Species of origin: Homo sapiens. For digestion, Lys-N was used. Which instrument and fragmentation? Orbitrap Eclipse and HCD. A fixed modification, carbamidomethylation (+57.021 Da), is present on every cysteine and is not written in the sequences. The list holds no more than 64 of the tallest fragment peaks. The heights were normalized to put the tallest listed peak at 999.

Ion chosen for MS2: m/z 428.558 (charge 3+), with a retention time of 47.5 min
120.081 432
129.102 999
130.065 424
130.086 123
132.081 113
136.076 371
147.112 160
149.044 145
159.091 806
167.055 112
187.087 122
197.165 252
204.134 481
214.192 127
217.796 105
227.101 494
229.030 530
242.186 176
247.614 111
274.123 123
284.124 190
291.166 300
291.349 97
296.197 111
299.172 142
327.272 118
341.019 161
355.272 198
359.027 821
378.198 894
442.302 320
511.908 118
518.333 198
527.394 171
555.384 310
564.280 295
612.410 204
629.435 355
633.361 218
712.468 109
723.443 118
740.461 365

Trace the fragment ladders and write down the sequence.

The precursor appears at m/z 428.558 with charge 3+; its neutral mass is 1282.652 Da.

y series, C-terminal end first, starting from the mass of water plus a proton (19.018):
y1 147.112: +128.094 = K
y2 204.134: +57.022 = G
y3 291.166: +87.032 = S
y4 378.198: +87.032 = S
y5 564.280: +186.082 = W
From the last y ion to the whole peptide (MH+): 719.38 = a gap that this step does not resolve

b series | from N-terminus | start H+ (1.007):
b2 242.186: +241.179 = a mass that would fit K + L/I
b3 355.272: +113.086 = L/I
b4 518.333: +163.061 = Y
b5 633.361: +115.028 = D

The complement of y 564.280 lies 87.03 from b 633.361: S

From these steps alone: {241.179}LYDSWSSGK. Read L as L or I.

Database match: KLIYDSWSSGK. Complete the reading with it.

KL accounts for the 241.179 gap (calc. 241.179).
Calculated mass 1282.656 Da; observed 1282.652 Da.

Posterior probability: 0.99
Fragment annotation:
* 129.102 = y1-H2O
* 378.198 = y4
* 159.091 = W immonium
* 204.134 = y2
* 136.076 = Y immonium
* 291.166 = y3
* 564.280 = y5
* 633.361 = b5
* 518.333 = b4
* 355.272 = b3
* 242.186 = b2
* 147.112 = y1
* 214.192 = a2
* 130.086 = y1-NH3
* 327.272 = a3